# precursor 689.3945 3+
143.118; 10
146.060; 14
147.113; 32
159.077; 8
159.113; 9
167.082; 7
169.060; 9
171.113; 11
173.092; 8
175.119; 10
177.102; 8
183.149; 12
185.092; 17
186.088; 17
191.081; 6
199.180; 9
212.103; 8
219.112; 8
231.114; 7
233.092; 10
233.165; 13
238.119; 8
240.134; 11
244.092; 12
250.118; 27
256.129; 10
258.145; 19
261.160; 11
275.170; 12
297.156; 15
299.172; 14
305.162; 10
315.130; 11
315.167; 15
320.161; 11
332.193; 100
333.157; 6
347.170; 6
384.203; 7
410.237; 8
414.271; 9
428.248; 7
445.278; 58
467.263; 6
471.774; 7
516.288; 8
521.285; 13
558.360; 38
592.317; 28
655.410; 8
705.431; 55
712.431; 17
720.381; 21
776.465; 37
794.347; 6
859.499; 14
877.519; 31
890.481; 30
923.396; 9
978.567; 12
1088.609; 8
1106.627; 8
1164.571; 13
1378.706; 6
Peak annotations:
| m/z | ion |
|---|---|
| 147.113 | y_1 +K |
| 275.170 | y_2 +Q |
| 332.193 | y_3 +G |
| 445.278 | y_4 +I |
| 558.360 | y_5 +L |
| 705.431 | y_6 +F |
| 776.465 | y_7 +A |
| 877.519 | y_8 +T |
| 978.567 | y_9 +T |
| 1106.627 | y_11 +GA |
| 414.271 | b_4 |
| 655.410 | b_7 +IGA |
| 712.431 | b_8 +G |
| 859.499 | b_9 +F |
| 1088.609 | b_12 +TGA |
| 258.145 | y_2-NH3 |
| 315.167 | y_3-NH3 |
| 428.248 | y_4-NH3 |
| 516.288 | y_10-H2O^2+ |
| 471.774 | b_10-H2O^2+ |
| 143.118 | internal-IG-CO |
| 159.077 | internal-TG |
| 171.113 | internal-IG |
| 173.092 | internal-AT |
| 186.088 | internal-GQ |
| 219.112 | internal-AF |
| 233.165 | internal-FL-CO |
| 261.160 | internal-FL |
| 299.172 | internal-IGQ |
| 320.161 | internal-TAF |
| 333.157 | internal-GAGF |
Likeliest peptide: KVSVIGAGFTGATTAFLIGQK
Conf.: near certain, 99%
Elemental formula: C95H156N24O27; Precursor mass error: +2.2 ppm; Explained intensity: 61%; Protein: Malate dehydrogenase (mdh, A0A0B6AL51); Taxon: Priestia megaterium; Neutral mass: 2065.162 Da

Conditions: Taxon: Priestia megaterium NBRC 15308 = ATCC 14581. Proteins were proteolysed with trypsin. Instrument used: Q Exactive.